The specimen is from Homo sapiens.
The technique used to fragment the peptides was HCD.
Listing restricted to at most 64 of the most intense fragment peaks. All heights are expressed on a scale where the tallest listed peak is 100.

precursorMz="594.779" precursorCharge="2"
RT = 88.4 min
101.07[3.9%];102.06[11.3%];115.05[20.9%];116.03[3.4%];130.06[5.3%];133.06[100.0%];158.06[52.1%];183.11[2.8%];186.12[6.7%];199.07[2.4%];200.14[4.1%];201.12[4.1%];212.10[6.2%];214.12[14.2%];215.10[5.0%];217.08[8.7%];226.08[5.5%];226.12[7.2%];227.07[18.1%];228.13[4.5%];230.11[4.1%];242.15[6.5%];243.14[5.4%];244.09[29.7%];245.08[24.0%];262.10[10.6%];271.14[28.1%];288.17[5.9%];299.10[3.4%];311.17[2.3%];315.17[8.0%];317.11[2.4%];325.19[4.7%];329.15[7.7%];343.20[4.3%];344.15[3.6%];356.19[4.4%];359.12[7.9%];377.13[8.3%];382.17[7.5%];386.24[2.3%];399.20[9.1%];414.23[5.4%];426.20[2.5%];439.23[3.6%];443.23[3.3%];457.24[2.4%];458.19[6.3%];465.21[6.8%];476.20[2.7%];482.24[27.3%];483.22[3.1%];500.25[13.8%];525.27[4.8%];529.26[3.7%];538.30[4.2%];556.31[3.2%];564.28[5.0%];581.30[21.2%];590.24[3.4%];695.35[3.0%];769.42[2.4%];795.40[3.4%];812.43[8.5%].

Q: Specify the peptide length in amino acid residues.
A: The peptide has 10 residues.

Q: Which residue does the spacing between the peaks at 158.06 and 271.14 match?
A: The spacing of 113.08 matches leucine or isoleucine (L/I), whose residue mass is 113.08.

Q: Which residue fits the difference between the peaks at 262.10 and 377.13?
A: The gap comes to 115.03. The residue that fits is aspartate (D), residue mass 115.03.

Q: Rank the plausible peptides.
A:
* [+43.0058]-NLQTVNVDEN: 0.99

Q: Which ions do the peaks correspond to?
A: 101.07 (immonium Q), 102.06 (immonium E), 115.05 (y1-H2O+), 116.03 (y1-NH3+), 130.06 (a1+), 133.06 (y1+), 158.06 (b1+), 183.11 (internal TV-H2O), 186.12 (internal VN-CO), 201.12 (internal TV), 212.10 (internal QT-H2O), 214.12 (internal VN), 215.10 (internal VD), 230.11 (internal QT), 242.15 (internal LQ), 243.14 (a2+), 244.09 (y2-H2O+), 245.08 (y2-NH3+), 262.10 (y2+), 271.14 (b2+), 315.17 (internal TVN), 325.19 (internal LQT-H2O), 329.15 (internal NVD), 343.20 (internal LQT), 344.15 (internal VDE), 359.12 (y3-H2O+), 377.13 (y3+), 382.17 (b3-NH3+), 399.20 (b3+), 414.23 (internal TVNV), 443.23 (internal QTVN), 458.19 (y4-H2O+), 476.20 (y4+), 482.24 (b4-H2O+), 483.22 (b4-NH3+), 500.25 (b4+), 581.30 (b5-H2O+), 590.24 (y5+), 695.35 (b6-H2O+), 795.40 (b7-NH3+), 812.43 (b7+)

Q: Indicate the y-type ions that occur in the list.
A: y1, y2, y3, y4 and y5.

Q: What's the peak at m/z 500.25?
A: m/z 500.25 is labelled b4+, which refers to the first 4 residues (NLQT), charge 1+.

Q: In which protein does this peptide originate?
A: Large ribosomal subunit protein eL31 (RPL31, P62899), residues 116 to 125.

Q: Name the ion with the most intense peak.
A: It is y1+ at m/z 133.06: the last residue (N), charge 1+.